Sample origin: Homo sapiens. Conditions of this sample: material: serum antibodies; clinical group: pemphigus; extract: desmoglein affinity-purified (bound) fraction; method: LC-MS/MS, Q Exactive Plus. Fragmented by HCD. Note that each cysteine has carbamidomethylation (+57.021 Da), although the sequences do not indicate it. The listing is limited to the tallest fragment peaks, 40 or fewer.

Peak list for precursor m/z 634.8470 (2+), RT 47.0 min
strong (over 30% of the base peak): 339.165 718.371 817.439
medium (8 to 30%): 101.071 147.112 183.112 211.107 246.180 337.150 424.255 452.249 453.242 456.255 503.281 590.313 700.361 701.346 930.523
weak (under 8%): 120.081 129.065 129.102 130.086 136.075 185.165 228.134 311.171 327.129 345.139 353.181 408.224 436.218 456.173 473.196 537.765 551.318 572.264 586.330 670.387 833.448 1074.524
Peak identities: y1+ +K (147.112), y2+ +V (246.180), y5+ +GAE (503.281), y6+ +S (590.313), y7+ +Q (718.371), y8+ +V (817.439), y9+ +L (930.523), b2+ +[-17.0265]-QV (211.107), b3+ +Q (339.165), b4+ +L (452.249), b5+ +V (551.318), y1-H2O+ (129.102), y1-NH3+ (130.086), y7-H2O+ (700.361), y7-NH3+ (701.346), a2+ (183.112), a3+ (311.171), a4+ (424.255), internal GA (129.065), internal VQ (228.134), internal SGAE (345.139), Imm-Q (101.071)
Potential peptides:
1) [-17.0265]-QVQLVQSGAEVK - 0.99
Molecular formula: C55H93N15O19; Calculated monoisotopic mass: 1267.6772 Da; Intensity explained: 78%; Backbone bonds with an ion: 8 of 11; Precursor neutral mass: 1267.679 Da; Order not shown by the fragments: Q1-V2, G8-E10